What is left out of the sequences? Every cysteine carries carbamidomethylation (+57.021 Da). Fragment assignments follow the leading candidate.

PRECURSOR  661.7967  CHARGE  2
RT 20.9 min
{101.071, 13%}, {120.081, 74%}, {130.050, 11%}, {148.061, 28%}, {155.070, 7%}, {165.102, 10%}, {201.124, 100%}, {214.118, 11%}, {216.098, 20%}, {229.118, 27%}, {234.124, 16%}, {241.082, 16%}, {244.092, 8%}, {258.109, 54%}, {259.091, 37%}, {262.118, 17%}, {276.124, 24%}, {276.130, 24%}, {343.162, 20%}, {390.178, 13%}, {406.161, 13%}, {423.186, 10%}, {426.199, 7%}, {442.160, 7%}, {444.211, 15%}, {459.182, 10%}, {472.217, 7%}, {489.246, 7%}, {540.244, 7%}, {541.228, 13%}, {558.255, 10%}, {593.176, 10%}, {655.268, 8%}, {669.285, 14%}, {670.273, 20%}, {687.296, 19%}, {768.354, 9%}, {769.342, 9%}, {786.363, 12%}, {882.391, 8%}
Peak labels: a2 201.124, imm. F 120.081, y2-H2O 258.109, y2-NH3 259.091, y1 148.061, b2 229.118, y2 276.124, b7-NH3 670.273, int NT 216.098, b3 343.162, b7 687.296, int NF 262.118, int NF-CO 234.124, b4 444.211, b7-H2O 669.285, int NFQ 390.178, b5-H2O 541.228, imm. Q 101.071, y3-NH3 406.161, b8 786.363, int VN 214.118, y1-H2O 130.050, y3 423.186, b8-NH3 769.342, b8-H2O 768.354, int DGA 244.092, b9-H2O 882.391, int VNFQ 489.246, b4-H2O 426.199
Rank 1: DINTDGAVNFQE 0.99
Calculated mass: 1321.5786 Da
Precursor mass error: +0.2 ppm
Matched intensity: 84%
Bond coverage: 8 of 11
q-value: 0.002
Species: Homo sapiens
Cleavage: one end was not made by the enzyme
Order not shown by the fragments: D1-I2, D5-A7

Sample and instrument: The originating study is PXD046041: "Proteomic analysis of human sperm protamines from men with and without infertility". Sample: Homo sapiens. Proteins were digested with chymotrypsin. The mass spectrometer was Orbitrap Fusion Lumos.